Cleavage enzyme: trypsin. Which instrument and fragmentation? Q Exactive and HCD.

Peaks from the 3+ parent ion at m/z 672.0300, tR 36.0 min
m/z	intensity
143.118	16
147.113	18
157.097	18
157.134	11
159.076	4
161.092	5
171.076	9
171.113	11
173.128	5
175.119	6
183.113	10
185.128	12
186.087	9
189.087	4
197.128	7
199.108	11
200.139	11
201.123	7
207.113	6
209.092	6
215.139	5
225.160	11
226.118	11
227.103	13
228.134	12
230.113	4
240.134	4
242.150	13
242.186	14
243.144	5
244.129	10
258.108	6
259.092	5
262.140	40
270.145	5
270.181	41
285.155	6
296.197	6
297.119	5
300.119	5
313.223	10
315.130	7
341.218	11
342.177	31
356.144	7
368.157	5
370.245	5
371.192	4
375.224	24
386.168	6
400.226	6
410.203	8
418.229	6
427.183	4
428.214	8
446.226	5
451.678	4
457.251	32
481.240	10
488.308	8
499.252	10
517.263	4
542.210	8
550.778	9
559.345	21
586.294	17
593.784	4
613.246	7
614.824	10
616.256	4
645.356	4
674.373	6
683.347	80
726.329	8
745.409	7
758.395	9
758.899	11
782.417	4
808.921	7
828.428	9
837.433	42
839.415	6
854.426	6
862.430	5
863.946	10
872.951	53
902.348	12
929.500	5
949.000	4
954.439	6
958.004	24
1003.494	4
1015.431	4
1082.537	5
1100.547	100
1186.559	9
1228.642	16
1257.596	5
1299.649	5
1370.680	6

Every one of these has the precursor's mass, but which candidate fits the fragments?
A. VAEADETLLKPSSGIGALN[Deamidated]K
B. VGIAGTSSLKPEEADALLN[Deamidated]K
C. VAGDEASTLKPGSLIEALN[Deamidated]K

Candidate B: VGIAGTSSLKPEEADALLN[Deamidated]K.

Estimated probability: 0.99
Assignments:
147.11	y1
262.14	y2
375.22	y3
488.31	y4
559.35	y5
674.37	y6
745.41	y7
1003.49	y9
1100.55	y10
550.78	y10 2+
1228.64	y11
614.82	y11 2+
758.40	y14 2+
808.92	y15 2+
837.43	y16 2+
872.95	y17 2+
929.50	y18 2+
958.00	y19 2+
157.10	b2
270.18	b3
341.22	b4
244.13	y2-H2O
1082.54	y10-H2O
828.43	y16-H2O 2+
863.95	y17-H2O 2+
949.00	y19-H2O 2+
242.19	a3
313.22	a4
143.12	int(GI-CO)
157.13	int(IA-CO)
159.08	int(GT)
161.09	int(TS-CO)
171.08	int(TS-H2O)
171.11	int(GI)
173.13	int(SL-CO)
183.11	int(SL-H2O)
185.13	int(IA)
189.09	int(TS)
199.11	int(PE-CO)
201.12	int(SL)
209.09	int(PE-H2O)
227.10	int(PE)
230.11	int(AGT)
242.15	int(GIA)
258.11	int(ADA)
259.09	int(EE)
356.14	int(PEE)
371.19	int(ADAL)
427.18	int(PEEA)
542.21	int(PEEAD)
613.25	int(PEEADA)
758.90	y14 2+ isotope